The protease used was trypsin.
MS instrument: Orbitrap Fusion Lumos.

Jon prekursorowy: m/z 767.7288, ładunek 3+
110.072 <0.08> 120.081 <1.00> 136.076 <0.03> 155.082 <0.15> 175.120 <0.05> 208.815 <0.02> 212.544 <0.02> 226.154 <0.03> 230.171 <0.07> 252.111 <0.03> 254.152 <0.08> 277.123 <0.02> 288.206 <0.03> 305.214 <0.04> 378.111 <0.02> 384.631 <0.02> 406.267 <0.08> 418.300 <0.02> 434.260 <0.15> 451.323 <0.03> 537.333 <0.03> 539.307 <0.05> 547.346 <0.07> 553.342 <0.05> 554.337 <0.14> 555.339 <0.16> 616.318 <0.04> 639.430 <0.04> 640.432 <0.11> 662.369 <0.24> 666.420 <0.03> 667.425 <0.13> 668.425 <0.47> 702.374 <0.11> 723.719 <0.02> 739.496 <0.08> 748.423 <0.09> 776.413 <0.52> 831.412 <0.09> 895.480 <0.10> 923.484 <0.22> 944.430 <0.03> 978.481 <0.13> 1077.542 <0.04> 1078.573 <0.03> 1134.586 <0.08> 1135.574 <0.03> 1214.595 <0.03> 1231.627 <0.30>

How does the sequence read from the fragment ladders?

Given a precursor m/z of 767.7288 and a charge of 3+, the neutral mass equals 2300.165 Da.

y ions: C-terminus first, starting mass water plus a proton (19.018):
y1 175.120: +156.102 = R
y2 288.206: +113.086 = L/I
y4 539.307: +251.101 = a gap that could be H + N
y5 702.374: +163.067 = Y
y6 831.412: +129.038 = E
y7 978.481: +147.069 = F
y8 1077.542: +99.061 = V
y10 1231.627: +154.085 = a gap that could be G + P
MH+ exceeds the last y ion by 1069.54, corresponding to a stretch that the mass alone does not identify

Reading from the N-terminal end, the b series starts at a proton (1.007):
b1 434.260: +433.253 = E with the terminal +304.21
b2 547.346: +113.086 = L/I
b3 662.369: +115.023 = D
b4 776.413: +114.044 = N
b5 923.484: +147.071 = F

Between the cleavages of b 923.484 and y 1231.627, by the precursor mass: 147.07 = F

Sequence with mass gaps: (tmtpro)-ELDNFF<gap 154.085>VFEY<gap 251.101>LR. Leu and Ile weigh the same, so both are written L.

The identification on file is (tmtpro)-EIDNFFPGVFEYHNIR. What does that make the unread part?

PG weighs 154.074, for the gap of 154.085.
HN weighs 251.102, for the gap of 251.101.
Peptide mass: 2300.155 Da (calculated).

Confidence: near certain
Labelled peaks: 175.120 is y1, 288.206 is y2, 539.307 is y4, 702.374 is y5, 831.412 is y6, 978.481 is y7, 1077.542 is y8, 1134.586 is y9, 1231.627 is y10, 616.318 is y10++, 434.260 is b1, 547.346 is b2, 662.369 is b3, 776.413 is b4, 923.484 is b5, 1214.595 is y10-NH3, 406.267 is a1, 748.423 is a4, 155.082 is internal PG, 252.111 is internal HN, 254.152 is internal PGV, 110.072 is H immonium, 120.081 is F immonium, 136.076 is Y immonium, 305.214 is intact tag